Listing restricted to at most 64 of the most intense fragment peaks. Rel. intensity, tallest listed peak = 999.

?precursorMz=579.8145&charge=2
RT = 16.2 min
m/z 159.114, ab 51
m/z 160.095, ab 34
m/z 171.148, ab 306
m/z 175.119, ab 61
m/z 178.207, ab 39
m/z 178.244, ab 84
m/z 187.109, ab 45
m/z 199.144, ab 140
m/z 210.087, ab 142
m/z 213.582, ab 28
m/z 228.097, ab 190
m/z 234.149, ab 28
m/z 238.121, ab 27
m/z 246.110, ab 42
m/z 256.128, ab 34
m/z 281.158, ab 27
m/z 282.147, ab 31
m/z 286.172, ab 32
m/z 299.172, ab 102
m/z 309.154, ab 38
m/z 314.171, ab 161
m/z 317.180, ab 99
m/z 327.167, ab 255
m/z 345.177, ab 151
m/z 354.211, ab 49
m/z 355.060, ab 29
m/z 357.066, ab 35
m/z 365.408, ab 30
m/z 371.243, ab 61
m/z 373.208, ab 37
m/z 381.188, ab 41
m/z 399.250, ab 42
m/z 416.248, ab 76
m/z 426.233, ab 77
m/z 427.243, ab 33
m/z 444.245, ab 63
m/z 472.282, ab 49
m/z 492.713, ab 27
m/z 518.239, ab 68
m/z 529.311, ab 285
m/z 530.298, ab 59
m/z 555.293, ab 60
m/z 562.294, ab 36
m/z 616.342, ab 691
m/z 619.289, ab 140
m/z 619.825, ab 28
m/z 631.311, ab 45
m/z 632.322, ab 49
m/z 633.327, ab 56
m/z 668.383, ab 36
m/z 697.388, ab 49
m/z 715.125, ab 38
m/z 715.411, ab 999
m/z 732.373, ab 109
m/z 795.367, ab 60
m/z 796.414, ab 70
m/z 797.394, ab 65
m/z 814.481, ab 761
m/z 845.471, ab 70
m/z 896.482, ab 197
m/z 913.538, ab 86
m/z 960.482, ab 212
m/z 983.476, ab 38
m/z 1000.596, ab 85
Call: VVDLITHM(+15.99)SK [99%]
Mods: oxidation on M8
Formula: C50H87N13O16S
Share of listed intensity explained: 23%
Cleavages seen: 7 of 9
From protein: Uncharacterized protein (I4F81_010536, A0ACC3CDJ6)
Residues: 323-332
Neutral mass: 1157.614 Da
Order taken from the database: S9-K10
Assigned peaks: a2 = 171.148, y8 = 960.482, y8-CH4SO = 896.482, b3 = 314.171, b2 = 199.144, y5 = 619.289, y6 = 732.373, y3-CH4SO = 317.180, y7 = 845.471, y4 = 518.239, y5-CH4SO = 555.293, y3 = 381.188, a3 = 286.172, y2 = 234.149

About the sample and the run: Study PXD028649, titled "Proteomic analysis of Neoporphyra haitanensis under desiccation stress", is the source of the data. Organism(s): Pyropia haitanensis. The sample was digested using trypsin. Instrument: Orbitrap Fusion Lumos; fragmentation: HCD.